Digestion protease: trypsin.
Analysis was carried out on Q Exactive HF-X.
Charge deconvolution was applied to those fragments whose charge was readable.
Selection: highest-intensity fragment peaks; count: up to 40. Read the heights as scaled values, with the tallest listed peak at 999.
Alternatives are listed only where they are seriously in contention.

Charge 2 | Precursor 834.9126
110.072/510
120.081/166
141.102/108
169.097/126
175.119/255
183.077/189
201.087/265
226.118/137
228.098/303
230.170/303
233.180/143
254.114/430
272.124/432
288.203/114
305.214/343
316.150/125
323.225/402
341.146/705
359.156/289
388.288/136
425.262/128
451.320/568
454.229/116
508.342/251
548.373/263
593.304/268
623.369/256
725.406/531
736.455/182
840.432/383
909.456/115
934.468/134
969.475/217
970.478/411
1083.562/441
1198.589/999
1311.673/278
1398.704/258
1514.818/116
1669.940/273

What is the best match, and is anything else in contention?
  (ac)-ASASIDIEDATQHLR 99%

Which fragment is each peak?
m/z 341.146: b4-18
m/z 725.406: y6
m/z 110.072: immonium H
m/z 272.124: b3
m/z 254.114: b3-18
m/z 840.432: y7
m/z 359.156: b4
m/z 201.087: b2
m/z 175.119: y1
m/z 969.475: y8
m/z 183.077: b2-18
m/z 425.262: y3
m/z 316.150: SID internal
m/z 454.229: b5-18
m/z 288.203: y2